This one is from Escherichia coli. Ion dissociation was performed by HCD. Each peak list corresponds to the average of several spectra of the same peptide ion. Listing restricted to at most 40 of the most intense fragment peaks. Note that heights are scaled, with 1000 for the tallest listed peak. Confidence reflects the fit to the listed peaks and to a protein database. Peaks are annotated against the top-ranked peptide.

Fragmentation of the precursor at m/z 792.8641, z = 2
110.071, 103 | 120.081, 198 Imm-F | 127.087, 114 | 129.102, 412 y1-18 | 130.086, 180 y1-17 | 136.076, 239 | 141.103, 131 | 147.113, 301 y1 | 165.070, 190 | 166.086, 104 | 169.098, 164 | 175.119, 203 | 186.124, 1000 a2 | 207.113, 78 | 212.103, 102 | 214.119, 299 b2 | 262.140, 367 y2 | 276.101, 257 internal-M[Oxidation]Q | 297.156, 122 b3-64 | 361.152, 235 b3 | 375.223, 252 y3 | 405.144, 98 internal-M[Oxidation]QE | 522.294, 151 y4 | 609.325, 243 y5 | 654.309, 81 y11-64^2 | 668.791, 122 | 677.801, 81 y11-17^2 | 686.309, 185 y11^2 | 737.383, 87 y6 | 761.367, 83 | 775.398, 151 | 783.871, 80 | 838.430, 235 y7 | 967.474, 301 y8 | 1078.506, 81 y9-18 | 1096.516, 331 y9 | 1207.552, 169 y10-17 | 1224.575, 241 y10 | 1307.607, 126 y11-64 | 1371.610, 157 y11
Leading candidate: NVM[Oxidation]QEETQSFLDK [0.99]
PTMs: oxidation on M3
Formula: C66H105N17O26S
Bond coverage: 11 of 12